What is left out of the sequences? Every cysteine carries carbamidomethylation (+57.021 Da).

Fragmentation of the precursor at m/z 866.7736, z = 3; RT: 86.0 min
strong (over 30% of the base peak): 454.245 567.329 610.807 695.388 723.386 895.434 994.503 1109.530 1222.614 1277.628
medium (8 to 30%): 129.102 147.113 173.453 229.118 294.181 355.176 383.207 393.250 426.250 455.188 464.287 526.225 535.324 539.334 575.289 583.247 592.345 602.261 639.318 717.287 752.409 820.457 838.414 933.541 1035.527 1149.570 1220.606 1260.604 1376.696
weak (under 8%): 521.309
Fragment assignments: 129.102 [y1-H2O], 147.113 [y1], 229.118 [int ID], 294.181 [y2], 355.176 [b3], 383.207 [int PWV], 393.250 [y3], 426.250 [a4], 454.245 [b4], 464.287 [y4], 526.225 [int PGENAG], 535.324 [y5], 539.334 [a5], 567.329 [b5], 695.388 [b6], 723.386 [y7], 752.409 [b7], 838.414 [y8], 895.434 [y9], 994.503 [y10], 1035.527 [b10], 1109.530 [y11], 1149.570 [b11], 1220.606 [b12], 1222.614 [y12], 1260.604 [b13-NH3], 1277.628 [b13], 1376.696 [b14]
Proposed peptide: APWVIQGPGENAGVIDVGDGMAAVFK
Match probability: 95%
Other contenders: PAWVIQGPGENAGVIDVGDGMAAVFK - 5%
Modifications: none
Calculated mass: 2597.2948 Da
Explained intensity: 79%
Cleavages seen: 20 of 25
Organism: Sulfurospirillum multivorans
Observed mass: 2597.299 Da

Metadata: Organisms in this study: Sulfurospirillum multivorans and Sulfurospirillum cavolei NBRC 109482. Recorded for this sample: material: cells; extract: crude extract, short SDS gel cleanup. Protein cleavage by trypsin. Acquisition: HCD on Orbitrap Fusion.